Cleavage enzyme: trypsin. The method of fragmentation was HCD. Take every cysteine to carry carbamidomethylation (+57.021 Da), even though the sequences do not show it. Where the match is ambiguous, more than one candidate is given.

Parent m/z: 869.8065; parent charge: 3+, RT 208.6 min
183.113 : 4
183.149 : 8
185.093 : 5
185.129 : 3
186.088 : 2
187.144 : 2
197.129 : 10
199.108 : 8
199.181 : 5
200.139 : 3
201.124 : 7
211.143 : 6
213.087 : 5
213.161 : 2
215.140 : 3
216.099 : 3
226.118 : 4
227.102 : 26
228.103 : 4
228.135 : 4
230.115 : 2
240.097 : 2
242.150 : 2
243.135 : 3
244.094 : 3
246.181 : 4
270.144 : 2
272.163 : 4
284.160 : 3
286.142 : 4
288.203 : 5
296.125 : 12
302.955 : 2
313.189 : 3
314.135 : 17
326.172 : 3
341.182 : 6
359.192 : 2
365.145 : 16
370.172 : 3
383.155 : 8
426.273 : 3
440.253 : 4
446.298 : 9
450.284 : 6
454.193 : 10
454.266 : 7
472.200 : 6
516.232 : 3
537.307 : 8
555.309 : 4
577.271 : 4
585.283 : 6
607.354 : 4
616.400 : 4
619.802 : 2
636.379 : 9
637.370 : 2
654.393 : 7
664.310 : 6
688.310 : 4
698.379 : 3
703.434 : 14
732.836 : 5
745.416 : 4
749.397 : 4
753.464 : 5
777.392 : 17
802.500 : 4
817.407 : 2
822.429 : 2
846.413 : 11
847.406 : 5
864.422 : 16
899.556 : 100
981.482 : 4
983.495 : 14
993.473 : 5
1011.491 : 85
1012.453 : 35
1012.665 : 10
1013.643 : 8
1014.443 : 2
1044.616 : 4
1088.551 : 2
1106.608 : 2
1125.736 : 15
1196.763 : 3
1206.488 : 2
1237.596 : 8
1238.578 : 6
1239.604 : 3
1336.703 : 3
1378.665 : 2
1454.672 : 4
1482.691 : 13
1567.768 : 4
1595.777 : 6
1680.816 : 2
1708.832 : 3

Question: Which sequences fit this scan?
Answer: REQYSISFPESSAIIPVSGITVVK, probability 99%

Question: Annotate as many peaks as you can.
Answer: 183.113 internal SI-H2O; 183.149 internal IP-CO; 185.129 internal AI; 197.129 internal PV; 199.108 internal PE-CO; 201.124 internal SI; 211.143 internal IP; 215.140 y4-NH3^2; 227.102 internal PE; 246.181 y2; 272.163 internal SAI; 284.160 internal PVS; 296.125 internal PES-H2O; 314.135 internal PES; 341.182 internal PVSG; 359.192 internal SSAI; 446.298 y4; 450.284 y9^2; 454.266 internal PVSGI; 577.271 b4; 616.400 y6; 664.310 b5; 703.434 y7; 732.836 b13-H2O^2; 749.397 a6; 777.392 b6; 802.500 y8; 846.413 b7-H2O; 847.406 b7-NH3; 864.422 b7; 899.556 y9; 983.495 a8; 993.473 b8-H2O; 1011.491 b8; 1125.736 y11; 1196.763 y12; 1237.596 b10; 1482.691 b13; 1567.768 a14; 1595.777 b14; 1708.832 b15

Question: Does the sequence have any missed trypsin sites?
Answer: 1 skipped, after R1.